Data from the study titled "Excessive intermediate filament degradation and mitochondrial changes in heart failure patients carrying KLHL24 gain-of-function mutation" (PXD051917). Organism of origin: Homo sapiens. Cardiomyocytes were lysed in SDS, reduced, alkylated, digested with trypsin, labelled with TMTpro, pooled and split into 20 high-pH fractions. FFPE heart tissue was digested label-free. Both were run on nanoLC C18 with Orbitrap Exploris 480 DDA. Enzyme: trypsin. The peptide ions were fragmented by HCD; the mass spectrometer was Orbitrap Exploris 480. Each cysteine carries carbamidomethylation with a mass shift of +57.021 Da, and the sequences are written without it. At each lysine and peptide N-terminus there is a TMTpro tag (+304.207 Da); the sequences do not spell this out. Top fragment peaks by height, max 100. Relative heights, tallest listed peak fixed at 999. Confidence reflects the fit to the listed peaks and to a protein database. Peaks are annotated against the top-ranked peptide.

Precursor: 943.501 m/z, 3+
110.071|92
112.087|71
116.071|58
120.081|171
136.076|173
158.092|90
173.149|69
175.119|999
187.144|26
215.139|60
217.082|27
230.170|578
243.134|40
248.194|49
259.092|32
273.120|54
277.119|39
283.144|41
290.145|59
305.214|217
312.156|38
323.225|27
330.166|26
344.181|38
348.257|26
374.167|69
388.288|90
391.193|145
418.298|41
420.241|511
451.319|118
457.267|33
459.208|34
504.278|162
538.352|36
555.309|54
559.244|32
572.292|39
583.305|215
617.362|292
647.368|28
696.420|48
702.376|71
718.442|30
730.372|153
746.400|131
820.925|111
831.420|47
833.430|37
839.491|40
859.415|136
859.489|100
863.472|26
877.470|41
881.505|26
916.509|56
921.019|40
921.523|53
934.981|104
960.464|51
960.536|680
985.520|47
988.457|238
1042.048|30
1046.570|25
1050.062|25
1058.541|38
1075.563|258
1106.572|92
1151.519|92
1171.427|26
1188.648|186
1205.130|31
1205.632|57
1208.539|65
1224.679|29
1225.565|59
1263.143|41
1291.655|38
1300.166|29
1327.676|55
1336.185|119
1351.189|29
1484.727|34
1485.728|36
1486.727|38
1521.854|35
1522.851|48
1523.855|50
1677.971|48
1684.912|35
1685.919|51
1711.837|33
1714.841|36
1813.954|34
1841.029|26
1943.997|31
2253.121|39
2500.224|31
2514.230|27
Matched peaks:
- 175.119: y1
- 290.145: y2
- 391.193: y3
- 504.278: y4
- 617.362: y5
- 746.400: y6
- 859.489: y7
- 960.536: y8
- 1075.563: y9
- 1188.648: y10
- 1677.971: y12
- 839.491: y12^2
- 1841.029: y13
- 921.019: y13^2
- 1050.062: y15^2
- 1205.130: y17^2
- 420.241: b1
- 583.305: b2
- 730.372: b3
- 859.415: b4
- 988.457: b5
- 1151.519: b6
- 1208.539: b7
- 820.925: b8^2
- 877.470: b9^2
- 934.981: b10^2
- 1042.048: b12^2
- 1106.572: b13^2
- 158.092: y1-NH3
- 273.120: y2-NH3
- 374.167: y3-NH3
- 1058.541: y9-NH3
- 555.309: a2
- 702.376: a3
- 831.420: a4
- 960.464: a5
- 187.144: internal-TI-CO
- 215.139: internal-TI
- 217.082: internal-DT
- 243.134: internal-IE
- 259.092: internal-EE
- 277.119: internal-FE
- 312.156: internal-IDT-H2O
- 330.166: internal-IDT
- 344.181: internal-TIE
- 457.267: internal-TIEI
- 459.208: internal-DTIE
- 718.442: internal-GKID
- 112.087: imm. R-NH3
- 120.081: imm. F
- 136.076: imm. Y
- 305.214: intact tag
- 921.523: y13^2 iso1
- 1205.632: y17^2 iso1
Best match: DYFEEYGKIDTIEIITDR (very high)
Modified residues: only the fixed ones
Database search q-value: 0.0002
Organism: Homo sapiens
Order not shown by the fragments: none